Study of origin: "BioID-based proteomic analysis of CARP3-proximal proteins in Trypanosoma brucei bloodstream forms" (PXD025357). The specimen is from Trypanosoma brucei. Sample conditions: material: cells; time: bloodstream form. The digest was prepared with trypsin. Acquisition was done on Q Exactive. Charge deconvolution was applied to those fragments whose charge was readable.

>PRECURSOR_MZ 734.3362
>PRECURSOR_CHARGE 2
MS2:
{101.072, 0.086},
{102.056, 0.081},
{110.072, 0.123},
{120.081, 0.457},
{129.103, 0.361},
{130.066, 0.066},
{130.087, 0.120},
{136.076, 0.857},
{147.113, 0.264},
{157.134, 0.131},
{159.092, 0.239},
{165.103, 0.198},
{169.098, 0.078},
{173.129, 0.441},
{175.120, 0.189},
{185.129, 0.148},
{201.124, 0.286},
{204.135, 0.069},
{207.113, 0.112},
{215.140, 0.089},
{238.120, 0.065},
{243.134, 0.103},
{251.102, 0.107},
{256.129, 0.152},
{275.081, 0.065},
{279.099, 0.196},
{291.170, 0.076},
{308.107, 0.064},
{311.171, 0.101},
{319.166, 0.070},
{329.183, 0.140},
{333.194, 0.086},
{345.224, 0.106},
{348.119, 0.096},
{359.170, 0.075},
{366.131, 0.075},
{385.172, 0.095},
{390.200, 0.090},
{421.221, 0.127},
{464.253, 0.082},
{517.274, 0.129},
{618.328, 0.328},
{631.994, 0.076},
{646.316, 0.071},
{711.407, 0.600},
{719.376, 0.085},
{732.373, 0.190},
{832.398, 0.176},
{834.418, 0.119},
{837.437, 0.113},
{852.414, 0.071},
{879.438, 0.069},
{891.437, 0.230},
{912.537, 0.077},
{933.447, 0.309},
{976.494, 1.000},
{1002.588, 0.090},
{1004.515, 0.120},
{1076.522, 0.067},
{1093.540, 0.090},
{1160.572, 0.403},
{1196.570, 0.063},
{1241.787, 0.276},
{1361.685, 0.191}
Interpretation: FC[Carbamidomethyl]GGITWEGDGLR
Chance of being right: 99%
Competing matches: nothing close
PTMs: carbamidomethylation on C2; Formula: C64H94N18O20S; Explained intensity: 20%; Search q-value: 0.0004; From protein: Uncharacterized protein (Tb05.26K5.80, Q57ZX9); Protein's organism: Trypanosoma brucei; Order taken from the database: F1-C2, G3-I5, G9-D10, G11-L12
Assignments: y1 = 175.120 | y3 = 345.224 | y5 = 517.274 | y6 = 646.316 | y7 = 832.398 | y8 = 933.447 | y11 = 1160.572 | b2 = 308.107 | imm(E) = 102.056 | imm(F) = 120.081 | imm(W) = 159.092